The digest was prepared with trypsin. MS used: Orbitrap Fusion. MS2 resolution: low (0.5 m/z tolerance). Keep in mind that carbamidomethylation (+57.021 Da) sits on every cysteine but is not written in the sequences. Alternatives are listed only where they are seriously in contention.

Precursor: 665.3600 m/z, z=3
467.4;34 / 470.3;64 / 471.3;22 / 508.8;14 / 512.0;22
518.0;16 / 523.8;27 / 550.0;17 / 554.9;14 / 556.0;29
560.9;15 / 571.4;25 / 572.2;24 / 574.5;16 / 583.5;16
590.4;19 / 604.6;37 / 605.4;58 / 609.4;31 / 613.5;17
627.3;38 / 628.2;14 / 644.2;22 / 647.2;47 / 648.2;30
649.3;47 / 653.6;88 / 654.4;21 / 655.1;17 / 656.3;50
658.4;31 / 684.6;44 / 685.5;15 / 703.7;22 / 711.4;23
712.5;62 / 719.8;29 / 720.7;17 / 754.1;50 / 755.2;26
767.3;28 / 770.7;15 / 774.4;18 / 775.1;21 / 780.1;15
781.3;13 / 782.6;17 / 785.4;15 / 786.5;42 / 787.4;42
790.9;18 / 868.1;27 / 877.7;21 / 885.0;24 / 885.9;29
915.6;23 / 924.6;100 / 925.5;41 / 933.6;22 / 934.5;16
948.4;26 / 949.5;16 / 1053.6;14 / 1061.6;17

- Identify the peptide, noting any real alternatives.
  LGSGVAAASAYLM(ox)QSTPLIK [0.99]

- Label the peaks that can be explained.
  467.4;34 ? / 470.3;64 y4 / 471.3;22 y4 13C / 508.8;14 ? / 512.0;22 ?
518.0;16 ? / 523.8;27 ? / 550.0;17 ? / 554.9;14 ? / 556.0;29 ?
560.9;15 ? / 571.4;25 y5 / 572.2;24 ? / 574.5;16 ? / 583.5;16 ?
590.4;19 ? / 604.6;37 ? / 605.4;58 y10++ / 609.4;31 ? / 613.5;17 ?
627.3;38 b8 / 628.2;14 b8 13C / 644.2;22 ? / 647.2;47 ? / 648.2;30 ?
649.3;47 ? / 653.6;88 ? / 654.4;21 ? / 655.1;17 ? / 656.3;50 ?
658.4;31 y6 / 684.6;44 y12++ / 685.5;15 ? / 703.7;22 ? / 711.4;23 ?
712.5;62 b15++ / 719.8;29 y13++ / 720.7;17 ? / 754.1;50 ? / 755.2;26 ?
767.3;28 ? / 770.7;15 ? / 774.4;18 ? / 775.1;21 ? / 780.1;15 ?
781.3;13 ? / 782.6;17 ? / 785.4;15 b10 / 786.5;42 y7 / 787.4;42 ?
790.9;18 y15++ / 868.1;27 b18++ / 877.7;21 ? / 885.0;24 ? / 885.9;29 ?
915.6;23 ? / 924.6;100 b19++ / 925.5;41 ? / 933.6;22 y8 / 934.5;16 y8 13C
948.4;26 b11 / 949.5;16 b11 13C / 1053.6;14 ? / 1061.6;17 b12

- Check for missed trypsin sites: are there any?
  No.

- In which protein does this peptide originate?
  alanine--glyoxylate transaminase (KP509_12G065300, A0A8T2TPJ6), residues 379 to 398.

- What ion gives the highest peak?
  The peak at m/z 924.6 is the ion b19++, which here means the first 19 residues (LGSGVAAASAYLMQSTPLI), charge 2+.